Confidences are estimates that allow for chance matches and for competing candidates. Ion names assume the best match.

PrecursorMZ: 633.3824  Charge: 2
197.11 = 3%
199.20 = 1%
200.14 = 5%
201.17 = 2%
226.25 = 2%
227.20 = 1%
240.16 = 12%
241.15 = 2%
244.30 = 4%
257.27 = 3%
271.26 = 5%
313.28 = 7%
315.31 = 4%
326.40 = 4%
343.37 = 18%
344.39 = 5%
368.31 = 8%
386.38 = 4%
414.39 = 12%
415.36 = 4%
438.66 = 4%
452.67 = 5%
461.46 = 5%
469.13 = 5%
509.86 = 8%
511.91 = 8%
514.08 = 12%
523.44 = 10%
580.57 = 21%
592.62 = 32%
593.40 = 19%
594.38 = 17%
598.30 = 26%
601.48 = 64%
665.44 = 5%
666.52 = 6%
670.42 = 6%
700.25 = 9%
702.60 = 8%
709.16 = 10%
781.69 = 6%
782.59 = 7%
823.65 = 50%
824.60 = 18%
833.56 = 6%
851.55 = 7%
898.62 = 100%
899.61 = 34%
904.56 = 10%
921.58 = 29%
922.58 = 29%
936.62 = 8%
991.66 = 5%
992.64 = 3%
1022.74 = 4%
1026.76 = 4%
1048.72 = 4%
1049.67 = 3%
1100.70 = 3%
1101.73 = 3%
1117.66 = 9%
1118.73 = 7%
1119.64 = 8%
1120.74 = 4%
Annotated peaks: 200.14 = y2-H2O+; 240.16 = b2+; 271.26 = y3-H2O+; 368.31 = b4+; 386.38 = y4+; 514.08 = y11++; 601.48 = y6+; 665.44 = b7+; 898.62 = y9+; 899.61 = y9+ isotope; 1026.76 = y11+; 1048.72 = b11+; 1049.67 = b11+ isotope; 1119.64 = b12+; 1120.74 = b12+ isotope
Top candidate: K[Methyl]PAGPSISKPAAK
Probability correct: 0.85
Formula: C57H100N16O16; Monoisotopic mass: 1264.7503 Da; Precursor error: -0.1 ppm; Matched intensity: 36%; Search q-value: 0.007; Taxon: Mus musculus; Residues whose order the peaks leave open: K1-P2, A3-G4, P5-I7, S8-K9, P10-A11

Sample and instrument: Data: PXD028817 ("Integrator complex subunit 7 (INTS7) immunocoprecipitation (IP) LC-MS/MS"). Species sampled: Mus musculus. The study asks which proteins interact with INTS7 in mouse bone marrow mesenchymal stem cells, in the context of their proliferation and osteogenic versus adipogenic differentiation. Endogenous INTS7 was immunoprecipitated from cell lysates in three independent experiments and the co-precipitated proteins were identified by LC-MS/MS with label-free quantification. Proteins were cut into peptides with trypsin. Measurements were performed with LTQ Orbitrap Velos as the instrument. Fragments were measured at unit resolution, so match them within 0.5 m/z.